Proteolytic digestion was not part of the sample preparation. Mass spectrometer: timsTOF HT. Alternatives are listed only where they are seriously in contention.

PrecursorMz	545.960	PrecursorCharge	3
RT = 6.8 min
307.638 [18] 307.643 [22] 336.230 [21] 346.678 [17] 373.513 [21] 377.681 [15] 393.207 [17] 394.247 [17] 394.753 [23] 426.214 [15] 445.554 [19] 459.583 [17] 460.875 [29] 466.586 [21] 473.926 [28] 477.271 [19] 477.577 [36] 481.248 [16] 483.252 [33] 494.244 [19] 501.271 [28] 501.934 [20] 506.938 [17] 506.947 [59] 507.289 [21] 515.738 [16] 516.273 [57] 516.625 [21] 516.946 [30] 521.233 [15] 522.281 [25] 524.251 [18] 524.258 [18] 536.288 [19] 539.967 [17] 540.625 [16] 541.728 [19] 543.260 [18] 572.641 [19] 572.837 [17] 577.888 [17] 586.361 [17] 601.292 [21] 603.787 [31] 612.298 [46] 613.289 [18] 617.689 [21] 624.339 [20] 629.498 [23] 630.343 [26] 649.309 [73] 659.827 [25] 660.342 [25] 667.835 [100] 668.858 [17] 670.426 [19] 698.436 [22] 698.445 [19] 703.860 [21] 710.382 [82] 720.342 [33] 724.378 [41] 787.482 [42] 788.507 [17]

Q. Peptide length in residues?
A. Residue count: 15.

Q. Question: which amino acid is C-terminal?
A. Alanine (A).

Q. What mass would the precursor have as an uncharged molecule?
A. The value is 1634.858 Da, the product of (m/z − 1.00728) and 3.

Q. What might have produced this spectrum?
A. GYRGSQAESNRKLVA (confident)

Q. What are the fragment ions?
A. 787.482 [y7] | 394.247 [y7(2+)] | 630.343 [y12(2+)] | 649.309 [b6] | 720.342 [b7] | 603.787 [b11(2+)] | 667.835 [b12(2+)] | 724.378 [b13(2+)]

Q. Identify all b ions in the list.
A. b6, b7, b11, b12 and b13.

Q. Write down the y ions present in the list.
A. y7 and y12.

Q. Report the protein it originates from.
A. Long-chain fatty acid transport protein 5 (Slc27a5, Q4LDG0), residues 506 to 520.

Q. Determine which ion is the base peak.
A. The peak at m/z 667.835 is assigned to b12(2+), which represents the first 12 residues (GYRGSQAESNRK), charge 2+.